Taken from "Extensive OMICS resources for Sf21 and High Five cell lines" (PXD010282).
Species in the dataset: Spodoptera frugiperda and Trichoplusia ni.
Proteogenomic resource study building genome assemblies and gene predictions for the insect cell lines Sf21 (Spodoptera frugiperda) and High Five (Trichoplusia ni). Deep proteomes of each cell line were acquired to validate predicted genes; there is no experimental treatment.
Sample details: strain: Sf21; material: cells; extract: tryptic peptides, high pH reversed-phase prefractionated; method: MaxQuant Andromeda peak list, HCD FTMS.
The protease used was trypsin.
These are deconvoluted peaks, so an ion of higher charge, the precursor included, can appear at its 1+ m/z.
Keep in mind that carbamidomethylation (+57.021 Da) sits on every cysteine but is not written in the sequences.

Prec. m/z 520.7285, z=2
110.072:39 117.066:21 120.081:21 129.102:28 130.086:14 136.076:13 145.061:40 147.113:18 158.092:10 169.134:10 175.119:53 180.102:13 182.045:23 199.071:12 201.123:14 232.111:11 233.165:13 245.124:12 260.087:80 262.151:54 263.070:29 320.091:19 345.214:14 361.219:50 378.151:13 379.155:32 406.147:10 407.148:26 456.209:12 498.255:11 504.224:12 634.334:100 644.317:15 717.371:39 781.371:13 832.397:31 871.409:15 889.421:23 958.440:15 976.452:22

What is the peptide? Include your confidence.
1. SGDM(+15.99)LCVSR, 99%

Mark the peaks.
117.066	a2
145.061	b2
158.092	y1-NH3
175.119	y1
245.124	y2-NH3
260.087	b3
262.151	y2
263.070	internal DM(+15.99)
320.091	internal GDM(+15.99)
361.219	y3
456.209	b5-CH4SO
504.224	y4-NH3
634.334	y5
717.371	y6-CH4SO
781.371	y6
832.397	y7-CH4SO
889.421	y8-CH4SO

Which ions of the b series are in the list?
b2 and b3.

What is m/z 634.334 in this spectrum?
mz=634.334; ion=y5; description=the last 5 residues (LCVSR), charge 1+

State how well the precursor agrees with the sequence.
Against the calculated m/z of 520.7286, the error is -0.2 ppm.

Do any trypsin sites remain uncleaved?
None present.